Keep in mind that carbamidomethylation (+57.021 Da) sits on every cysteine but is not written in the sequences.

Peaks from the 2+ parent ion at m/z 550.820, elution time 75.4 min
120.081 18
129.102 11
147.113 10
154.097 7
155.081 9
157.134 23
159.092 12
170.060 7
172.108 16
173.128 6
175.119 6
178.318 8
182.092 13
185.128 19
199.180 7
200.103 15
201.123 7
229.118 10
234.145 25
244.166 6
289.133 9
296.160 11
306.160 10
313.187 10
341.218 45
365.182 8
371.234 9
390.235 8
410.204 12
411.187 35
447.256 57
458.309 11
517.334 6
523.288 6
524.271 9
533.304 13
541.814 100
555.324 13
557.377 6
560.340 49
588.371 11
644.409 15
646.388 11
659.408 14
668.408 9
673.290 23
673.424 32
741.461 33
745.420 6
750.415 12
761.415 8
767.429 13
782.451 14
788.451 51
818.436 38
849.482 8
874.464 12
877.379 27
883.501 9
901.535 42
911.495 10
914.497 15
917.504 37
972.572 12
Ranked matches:
1) QAIDLLGGVSK [weak]
2) QALDLLGGVSK [weak]
Mass alone cannot separate the I and L versions.
Precursor neutral mass: 1099.625 Da
Assignments (best match):
| m/z | ion |
|---|---|
| 129.102 | y1-H2O |
| 147.113 | y1 |
| 157.134 | internal-AI-CO |
| 172.108 | a2 |
| 182.092 | b2-H2O |
| 185.128 | internal-AI |
| 200.103 | b2 |
| 201.123 | internal-ID-CO |
| 229.118 | internal-ID |
| 234.145 | y2 |
| 296.160 | b3-NH3 |
| 313.187 | b3 |
| 341.218 | internal-LLGG |
| 390.235 | y4 |
| 410.204 | b4-H2O |
| 411.187 | b4-NH3 |
| 447.256 | y5 |
| 523.288 | b5-H2O |
| 524.271 | b5-NH3 |
| 541.814 | parent-H2O^2 |
| 560.340 | y6 |
| 673.424 | y7 |
| 750.415 | b8-H2O |
| 788.451 | y8 |
| 849.482 | b9-H2O |
| 901.535 | y9 |
| 972.572 | y10 |

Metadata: Sample details: organism: Homo sapiens; method: Orbitrap Fusion Lumos, trypsin digest, EThcD. The protein sample was treated with trypsin for digestion. Fragmentation method: HCD.